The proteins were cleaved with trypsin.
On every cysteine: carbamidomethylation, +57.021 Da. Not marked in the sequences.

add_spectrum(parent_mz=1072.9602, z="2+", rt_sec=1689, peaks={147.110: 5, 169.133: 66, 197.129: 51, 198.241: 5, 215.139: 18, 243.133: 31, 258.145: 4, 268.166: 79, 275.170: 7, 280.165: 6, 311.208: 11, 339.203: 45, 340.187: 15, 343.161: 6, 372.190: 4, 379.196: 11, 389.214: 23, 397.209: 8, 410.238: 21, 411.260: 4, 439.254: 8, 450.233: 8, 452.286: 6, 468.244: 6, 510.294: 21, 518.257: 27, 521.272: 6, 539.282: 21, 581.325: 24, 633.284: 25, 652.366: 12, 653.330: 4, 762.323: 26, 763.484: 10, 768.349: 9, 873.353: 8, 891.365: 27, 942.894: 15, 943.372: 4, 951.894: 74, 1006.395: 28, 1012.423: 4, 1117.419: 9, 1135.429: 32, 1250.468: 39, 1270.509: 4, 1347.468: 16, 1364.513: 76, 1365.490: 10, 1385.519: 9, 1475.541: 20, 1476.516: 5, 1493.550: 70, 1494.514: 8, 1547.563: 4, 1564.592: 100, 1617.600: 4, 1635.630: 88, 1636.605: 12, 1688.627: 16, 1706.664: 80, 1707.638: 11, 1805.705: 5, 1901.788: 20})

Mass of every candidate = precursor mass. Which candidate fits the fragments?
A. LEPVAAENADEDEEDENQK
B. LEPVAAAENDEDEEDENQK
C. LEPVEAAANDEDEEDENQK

B, LEPVAAAENDEDEEDENQK. How many b and y ions match? 19 for A, 22 for B and 16 for C.

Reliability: 99%
Explained peaks: 169.133 is int. PV-CO | 197.129 is int. PV | 215.139 is a2 | 243.133 is b2 | 258.145 is y2-NH3 | 268.166 is int. PVA | 275.170 is y2 | 339.203 is int. PVAA | 340.187 is b3 | 343.161 is int. AAAE | 372.190 is y3-NH3 | 389.214 is y3 | 397.209 is int. EPVA | 410.238 is int. PVAAA | 411.260 is a4 | 439.254 is b4 | 510.294 is b5 | 518.257 is y4 | 539.282 is int. PVAAAE | 581.325 is b6 | 633.284 is y5 | 652.366 is b7 | 762.323 is y6 | 873.353 is y7-H2O | 891.365 is y7 | 942.894 is y17-H2O 2+ | 943.372 is y17-NH3 2+ | 951.894 is y17 2+ | 1006.395 is y8 | 1117.419 is y9-H2O | 1135.429 is y9 | 1250.468 is y10 | 1347.468 is y11-NH3 | 1364.513 is y11 | 1475.541 is y12-H2O | 1476.516 is y12-NH3 | 1493.550 is y12 | 1547.563 is y13-NH3 | 1564.592 is y13 | 1617.600 is y14-H2O | 1635.630 is y14 | 1688.627 is y15-H2O | 1706.664 is y15 | 1805.705 is y16